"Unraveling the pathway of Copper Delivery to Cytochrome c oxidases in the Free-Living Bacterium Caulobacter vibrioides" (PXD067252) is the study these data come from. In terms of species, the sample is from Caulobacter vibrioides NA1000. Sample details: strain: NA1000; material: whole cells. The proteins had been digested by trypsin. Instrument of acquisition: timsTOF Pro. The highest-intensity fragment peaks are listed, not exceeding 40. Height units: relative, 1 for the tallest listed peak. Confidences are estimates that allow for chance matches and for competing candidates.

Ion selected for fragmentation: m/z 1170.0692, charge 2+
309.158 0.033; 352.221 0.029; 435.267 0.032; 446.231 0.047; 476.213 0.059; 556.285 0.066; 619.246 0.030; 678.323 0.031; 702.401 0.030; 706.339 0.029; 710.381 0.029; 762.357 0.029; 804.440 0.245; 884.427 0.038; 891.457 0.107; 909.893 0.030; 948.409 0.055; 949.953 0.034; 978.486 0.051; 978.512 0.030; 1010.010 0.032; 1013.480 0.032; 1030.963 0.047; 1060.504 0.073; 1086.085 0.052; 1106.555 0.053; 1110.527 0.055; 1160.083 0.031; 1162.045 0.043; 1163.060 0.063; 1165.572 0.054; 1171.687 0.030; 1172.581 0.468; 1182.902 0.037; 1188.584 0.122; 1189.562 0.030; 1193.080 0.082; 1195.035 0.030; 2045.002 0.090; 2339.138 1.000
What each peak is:
* 435.267 = y3 +LFR
* 804.440 = y8
* 891.457 = y9 +S
* 978.512 = y10 +S
* 1106.555 = y11 +Q
* 1013.480 = y20++
* 762.357 = b7
* 948.409 = b9 +GE
* 1110.527 = y22-H2O++
* 556.285 = b5-H2O
* 2339.138 = precursor
Potential peptides:
1) TLVEMMGGEITAQSSPGAGSLFR: good
PTMs: none
Chemical formula: C99H163N27O34S2
Calculated mass: 2338.1297 Da
Intensity explained: 49%
Cleavages seen: 8 of 22
Source protein: Sensory/regulatory protein RpfC (CCNA_02752, A0A0H3CD08)
Taxon: Caulobacter vibrioides
Measured neutral mass: 2338.124 Da
Order taken from the database: T1-V3, E4-G7, G8-E9, I10-A12, P16-S20, L21-R23